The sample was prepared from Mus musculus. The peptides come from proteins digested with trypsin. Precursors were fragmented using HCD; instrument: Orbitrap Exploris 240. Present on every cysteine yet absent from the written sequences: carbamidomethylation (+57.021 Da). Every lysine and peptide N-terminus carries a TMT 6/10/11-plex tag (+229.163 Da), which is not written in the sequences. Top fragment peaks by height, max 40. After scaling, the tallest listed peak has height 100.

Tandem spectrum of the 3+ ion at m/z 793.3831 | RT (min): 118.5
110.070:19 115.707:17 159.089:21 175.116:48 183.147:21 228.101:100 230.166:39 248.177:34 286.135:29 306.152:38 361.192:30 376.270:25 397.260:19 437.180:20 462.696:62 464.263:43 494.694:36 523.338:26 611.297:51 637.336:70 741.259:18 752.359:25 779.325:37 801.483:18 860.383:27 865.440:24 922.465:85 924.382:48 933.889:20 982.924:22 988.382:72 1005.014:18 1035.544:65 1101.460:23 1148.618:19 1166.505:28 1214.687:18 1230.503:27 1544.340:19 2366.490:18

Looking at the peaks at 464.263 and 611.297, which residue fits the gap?
Spacing 147.034 -> methionine (M) with oxidation, residue mass 147.035.

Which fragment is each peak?
mz,ion
159.089,imm(W)
175.116,y1
230.166,cleaved tag
286.135,int. GLD
361.192,y2
464.263,b2
611.297,b3
637.336,y4
752.359,y5
865.440,y6
922.465,y7
924.382,b6-CH4SO
988.382,b6
1035.544,y8
1101.460,b7
1148.618,y9
1166.505,b8-CH4SO
1230.503,b8

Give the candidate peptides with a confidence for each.
  AYM[+15.9949]M[+15.9949]DDLELIGLDYLWR | 99%

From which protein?
Ubiquitin carboxyl-terminal hydrolase 9X (Usp9x, P70398), residues 760 to 776.